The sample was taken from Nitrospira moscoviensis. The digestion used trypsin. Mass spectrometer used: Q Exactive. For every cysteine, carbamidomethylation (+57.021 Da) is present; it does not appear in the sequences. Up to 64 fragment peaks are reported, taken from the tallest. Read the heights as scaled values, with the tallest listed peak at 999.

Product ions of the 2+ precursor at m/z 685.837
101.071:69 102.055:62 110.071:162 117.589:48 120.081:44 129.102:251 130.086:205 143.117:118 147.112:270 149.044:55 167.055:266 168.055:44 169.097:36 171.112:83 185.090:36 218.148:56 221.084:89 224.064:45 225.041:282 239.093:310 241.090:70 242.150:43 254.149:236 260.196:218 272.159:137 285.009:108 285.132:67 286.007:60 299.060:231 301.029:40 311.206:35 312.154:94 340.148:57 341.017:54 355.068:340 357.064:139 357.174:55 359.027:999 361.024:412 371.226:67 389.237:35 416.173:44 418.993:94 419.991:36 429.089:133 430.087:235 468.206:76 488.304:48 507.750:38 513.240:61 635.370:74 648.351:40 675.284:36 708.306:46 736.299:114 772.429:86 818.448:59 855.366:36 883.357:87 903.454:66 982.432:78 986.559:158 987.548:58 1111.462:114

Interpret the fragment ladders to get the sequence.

At charge 2+, a precursor m/z of 685.837 gives a neutral mass of 1369.659 Da.

y series, C-terminal end first, starting from the mass of water plus a proton (19.018):
y1 147.112: +128.094 = K
y2 260.196: +113.084 = L/I
y3 389.237: +129.041 = E
y4 488.304: +99.067 = V
y5 635.370: +147.066 = F
y6 772.429: +137.059 = H
What is left from the last y ion to MH+: 598.24 = a stretch of undetermined residues

Starting from a proton (1.007), the b series reads from the N-terminus:
b? 340.148: +339.141 = a stretch of undetermined residues
b? 468.206: +128.058 = Q
b? 736.299: +268.093 = a mass that would fit H + M
b? 982.432: +246.133 = a mass that would fit F + V
Step from the last b ion to MH+ less water: 370.22 = a stretch of undetermined residues

From b 468.206, y 772.429 and the neutral mass: 131.04 = M

The steps fix <339.141>QMHFVELK, where a mass stands for residues that they leave open. Any L could be I.

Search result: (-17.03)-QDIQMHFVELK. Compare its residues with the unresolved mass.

(-17.03)-QDI weighs 339.143, for the gap of 339.141.
Peptide mass: 1369.670 Da (calculated).

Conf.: very strong, 99%
Fragment ions:
147.11: y1
260.20: y2
389.24: y3
488.30: y4
635.37: y5
772.43: y6
340.15: b3
468.21: b4
736.30: b6
982.43: b8
129.10: y1-H2O
130.09: y1-NH3
371.23: y3-H2O
507.75: y8-NH3++
312.15: a3
708.31: a6
357.17: internal DIQ
416.17: internal MHF
513.24: internal HFVE
101.07: Imm-Q
102.06: Imm-E
110.07: Imm-H
120.08: Imm-F